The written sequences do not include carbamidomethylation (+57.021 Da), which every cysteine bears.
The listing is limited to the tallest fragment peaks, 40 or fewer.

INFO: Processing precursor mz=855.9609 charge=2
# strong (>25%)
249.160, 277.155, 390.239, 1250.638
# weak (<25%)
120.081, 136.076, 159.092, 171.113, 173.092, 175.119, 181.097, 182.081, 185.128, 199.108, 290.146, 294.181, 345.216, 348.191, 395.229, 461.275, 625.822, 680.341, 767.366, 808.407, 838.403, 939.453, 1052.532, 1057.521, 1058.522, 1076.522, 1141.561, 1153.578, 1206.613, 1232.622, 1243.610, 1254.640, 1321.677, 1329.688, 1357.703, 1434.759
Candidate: IYLAPTLTASNYLDR - almost certain
Mods: none
Formula: C78H123N19O24
Calculated mass: 1709.8988 Da
Mass error: +4.9 ppm
Explained intensity: 88%
Bond coverage: 11 of 14
Neutral mass: 1709.907 Da
Order not shown by the fragments: I1-Y2, N11-L13
Identified fragments: immonium Y (136.076); int(PT-CO) (171.113); int(TA) (173.092); y1 (175.119); int(PT-H2O) (181.097); int(LA) (185.128); int(PT) (199.108); a2 (249.160); b2 (277.155); y2 (290.146); int(YLA) (348.191); b3 (390.239); b4 (461.275); y11^2 (625.822); y5 (680.341); y6 (767.366); y7 (838.403); y8 (939.453); y9 (1052.532); y10 (1153.578); y11-H2O (1232.622); y11 (1250.638); y12 (1321.677); y13 (1434.759)

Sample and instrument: Proteins were cut into peptides with trypsin. The data come from Q Exactive Plus.